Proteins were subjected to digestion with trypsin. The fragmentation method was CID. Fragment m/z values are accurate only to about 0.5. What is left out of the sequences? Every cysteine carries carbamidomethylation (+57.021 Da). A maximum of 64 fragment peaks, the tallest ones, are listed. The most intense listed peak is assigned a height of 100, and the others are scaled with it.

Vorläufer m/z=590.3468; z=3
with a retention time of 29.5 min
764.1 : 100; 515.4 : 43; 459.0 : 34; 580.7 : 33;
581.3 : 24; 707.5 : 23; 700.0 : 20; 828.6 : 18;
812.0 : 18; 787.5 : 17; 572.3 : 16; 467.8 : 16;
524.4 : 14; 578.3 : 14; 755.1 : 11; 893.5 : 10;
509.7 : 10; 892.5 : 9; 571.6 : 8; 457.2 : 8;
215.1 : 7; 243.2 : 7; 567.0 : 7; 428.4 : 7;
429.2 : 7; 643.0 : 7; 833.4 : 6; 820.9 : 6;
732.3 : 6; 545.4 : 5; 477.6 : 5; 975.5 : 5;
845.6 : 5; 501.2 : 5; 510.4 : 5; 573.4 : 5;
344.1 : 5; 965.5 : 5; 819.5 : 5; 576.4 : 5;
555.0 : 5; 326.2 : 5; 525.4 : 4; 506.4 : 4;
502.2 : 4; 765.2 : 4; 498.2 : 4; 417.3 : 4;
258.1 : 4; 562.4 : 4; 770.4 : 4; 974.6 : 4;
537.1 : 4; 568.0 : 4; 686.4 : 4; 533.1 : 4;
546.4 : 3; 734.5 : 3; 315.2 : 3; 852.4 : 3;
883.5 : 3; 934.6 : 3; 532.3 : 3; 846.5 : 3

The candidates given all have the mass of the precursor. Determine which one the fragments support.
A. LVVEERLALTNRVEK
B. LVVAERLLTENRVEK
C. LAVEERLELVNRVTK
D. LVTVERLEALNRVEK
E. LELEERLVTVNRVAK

E

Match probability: 99%
Identified fragments: a2 215.1, b2 243.2, y13(3+) 509.7, y10(2+) 578.3, y11(2+) 643.0, y6 686.4, y12(2+) 707.5, y13-H2O(2+) 755.1, y13(2+) 764.1, b6 770.4, y7 787.5, b14(2+) 812.0, y14(2+) 828.6, b7 883.5